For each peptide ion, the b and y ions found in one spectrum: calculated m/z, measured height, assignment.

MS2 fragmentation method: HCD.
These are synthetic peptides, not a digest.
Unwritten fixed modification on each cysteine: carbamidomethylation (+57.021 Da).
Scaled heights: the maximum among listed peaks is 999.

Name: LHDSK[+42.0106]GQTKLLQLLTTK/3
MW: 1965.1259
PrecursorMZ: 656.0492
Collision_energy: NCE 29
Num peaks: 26
147.113 210 y1
248.160 170 y2
251.150 779 b2
349.208 180 y3
366.177 140 b3
455.225 30 b8++
462.292 40 y4
519.272 130 b9++
575.376 90 y5
575.814 140 b10++
623.315 40 b5
632.356 30 b11++
672.417 100 y12++
696.386 150 b12++
703.435 140 y6
752.928 40 b13++
800.985 260 y14++
808.395 90 b7
809.470 70 b14++
816.519 220 y7
858.499 999 y15++
909.442 50 b8
927.028 460 y16++
929.603 230 y8
1057.698 40 y9
1158.746 90 y10

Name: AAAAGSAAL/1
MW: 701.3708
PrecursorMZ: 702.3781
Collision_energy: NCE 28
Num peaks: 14
132.102 11 y1
143.081 67 b2
203.139 155 y2
214.119 255 b3
274.176 55 y3
285.156 289 b4
342.177 211 b5
361.208 78 y4
418.230 166 y5
429.209 755 b6
489.267 233 y6
500.246 999 b7
560.304 178 y7
571.283 611 b8

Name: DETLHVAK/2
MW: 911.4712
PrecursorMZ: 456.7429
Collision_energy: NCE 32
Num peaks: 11
147.113 430 y1
218.150 390 y2
245.077 869 b2
317.218 320 y3
334.708 210 y6++
346.124 230 b3
454.277 609 y4
567.361 400 y5
596.267 330 b5
668.409 999 y6
695.336 120 b6

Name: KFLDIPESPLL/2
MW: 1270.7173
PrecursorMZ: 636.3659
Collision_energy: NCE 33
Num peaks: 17
132.102 160 y1
245.186 110 y2
276.171 40 b2
342.239 579 y3
357.713 50 b6++
389.255 110 b3
429.271 190 y4
465.750 40 b8++
504.282 200 b4
514.277 40 b9++
617.366 999 b5
655.366 370 y6
714.419 30 b6
843.461 210 b7
930.493 749 b8
1027.546 30 b9
1140.630 160 b10

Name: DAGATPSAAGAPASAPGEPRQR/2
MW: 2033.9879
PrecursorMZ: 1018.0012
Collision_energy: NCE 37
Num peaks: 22
175.119 290 y1
187.071 210 b2
244.093 983 b3
303.178 193 y2
315.130 467 b4
416.178 322 b5
556.331 999 y4
583.307 387 y11++
618.826 129 y12++
647.337 145 y13++
682.855 161 y14++
799.358 97 b10
810.416 644 y17++
839.448 419 y7
896.458 81 y19++
924.969 81 y20++
960.488 677 y21++
997.517 97 y9
1165.607 467 y11
1293.666 161 y13
1364.703 145 y14
1619.825 161 y17

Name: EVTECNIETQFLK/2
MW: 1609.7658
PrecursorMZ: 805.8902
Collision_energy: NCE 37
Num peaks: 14
147.113 628 y1
229.118 714 b2
260.197 542 y2
330.166 200 b3
407.265 828 y3
459.209 57 b4
535.324 342 y4
636.372 942 y5
765.414 999 y6
878.498 400 y7
992.541 342 y8
1152.572 428 y9
1281.614 143 y10
1382.662 143 y11

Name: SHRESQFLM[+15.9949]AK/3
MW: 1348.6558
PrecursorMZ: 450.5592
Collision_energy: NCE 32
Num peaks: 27
147.113 659 y1
191.103 120 b3++
218.150 539 y2
225.098 639 b2
239.638 30 y4++
255.625 320 b4++
299.141 300 b5++
313.173 40 y5++
363.170 929 b6++
365.185 509 y3
381.199 150 b3
436.704 999 b7++
478.269 619 y4
485.239 120 y8++
493.246 470 b8++
510.242 160 b4
563.290 420 y9++
566.764 100 b9++
597.274 330 b5
625.338 500 y5
631.819 130 y10++
725.333 579 b6
753.396 30 y6
840.428 20 y7
872.401 270 b7
969.471 30 y8
985.485 110 b8

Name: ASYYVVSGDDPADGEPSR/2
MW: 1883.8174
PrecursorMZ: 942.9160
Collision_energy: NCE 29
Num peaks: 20
175.119 20 y1
322.140 200 b3
359.204 320 y3
485.203 290 b4
488.246 10 y4
545.268 350 y5
584.271 280 b5
601.750 20 y12++
651.284 20 y13++
660.295 60 y6
683.340 70 b6
770.372 30 b7
828.385 809 y8
943.412 220 y9
1058.438 130 y10
1115.460 519 y11
1202.492 999 y12
1301.560 699 y13
1400.629 220 y14
1563.692 30 y15